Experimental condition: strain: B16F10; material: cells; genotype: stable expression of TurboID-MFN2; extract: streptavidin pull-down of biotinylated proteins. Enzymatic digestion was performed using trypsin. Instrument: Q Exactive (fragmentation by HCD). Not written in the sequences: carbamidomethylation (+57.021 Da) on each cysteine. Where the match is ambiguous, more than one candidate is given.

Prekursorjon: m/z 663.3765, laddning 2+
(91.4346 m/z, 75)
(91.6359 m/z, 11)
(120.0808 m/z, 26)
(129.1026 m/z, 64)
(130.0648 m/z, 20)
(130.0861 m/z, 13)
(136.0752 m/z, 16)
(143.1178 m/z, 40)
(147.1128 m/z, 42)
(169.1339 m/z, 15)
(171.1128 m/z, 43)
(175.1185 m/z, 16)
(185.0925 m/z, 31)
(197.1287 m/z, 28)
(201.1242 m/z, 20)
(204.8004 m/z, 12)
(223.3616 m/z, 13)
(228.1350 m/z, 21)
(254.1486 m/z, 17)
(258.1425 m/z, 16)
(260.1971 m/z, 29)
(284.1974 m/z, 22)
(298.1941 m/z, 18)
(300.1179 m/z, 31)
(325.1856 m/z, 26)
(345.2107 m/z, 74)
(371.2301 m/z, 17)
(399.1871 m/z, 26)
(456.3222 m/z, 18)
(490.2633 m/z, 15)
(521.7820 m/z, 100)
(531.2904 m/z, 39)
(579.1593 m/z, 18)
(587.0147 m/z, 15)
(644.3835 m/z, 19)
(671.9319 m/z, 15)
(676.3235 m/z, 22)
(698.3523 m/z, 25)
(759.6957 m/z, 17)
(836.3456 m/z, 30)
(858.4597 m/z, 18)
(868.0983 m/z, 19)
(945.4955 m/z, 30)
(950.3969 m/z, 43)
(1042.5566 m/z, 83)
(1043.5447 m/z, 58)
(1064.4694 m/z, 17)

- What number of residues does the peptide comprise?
  12 amino acid residues.

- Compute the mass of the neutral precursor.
  Neutral mass: 1324.738 Da; formula: (m/z − 1.00728) × 2.

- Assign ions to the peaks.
  y1 +K at 147.1128 | y3 +PT at 345.2107 | y4 +W at 531.2904 | y5 +I at 644.3835 | y7 +DV at 858.4597 | y8 +S at 945.4955 | y9 +P at 1042.5566 | y9++ at 521.7820 | b2 +GL at 171.1128 | b3 +I at 284.1974 | y1-H2O at 129.1026 | y1-NH3 at 130.0861 | a2 at 143.1178 | internal PSD at 300.1179 | internal PSDV at 399.1871 | internal PSDVIW at 698.3523

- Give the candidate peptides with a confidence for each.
  GLIPSDVIWPTK (high)

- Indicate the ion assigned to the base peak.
  The signal at m/z 521.7820 is annotated y9++: the last 9 residues (PSDVIWPTK), charge 2+.

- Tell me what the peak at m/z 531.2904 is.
  That peak, m/z 531.2904, is y4: the last 4 residues (WPTK), charge 1+.

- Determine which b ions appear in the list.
  b2 and b3.

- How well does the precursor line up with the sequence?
  Using the theoretical m/z of 663.3768, one obtains an error of -0.5 ppm.